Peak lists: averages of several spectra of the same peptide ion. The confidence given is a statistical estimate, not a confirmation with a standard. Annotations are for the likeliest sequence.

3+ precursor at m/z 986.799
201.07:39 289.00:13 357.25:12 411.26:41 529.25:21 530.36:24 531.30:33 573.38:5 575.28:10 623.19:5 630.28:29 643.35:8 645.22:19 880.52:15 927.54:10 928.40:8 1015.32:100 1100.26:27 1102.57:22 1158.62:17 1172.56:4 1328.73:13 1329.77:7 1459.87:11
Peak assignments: y10 (1102.57), y12 (1328.73), y13 (1459.87), y15(2+) (880.52), y18(2+) (1015.32), y20(2+) (1100.26), b4 (411.26), b6 (645.22), y3-NH3 (357.25), y12 13C (1329.77)
Possible sequences:
1) Q[Gln->pyro-Glu]VAEYADGIGPDYHMLIEETSQPGNIK - 90%
Chemical formula: C130H196N32O45S
Matched intensity: 54%

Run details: organism=Escherichia coli. Fragmentation technique: HCD. Expect fragment mass errors of up to 0.5 m/z.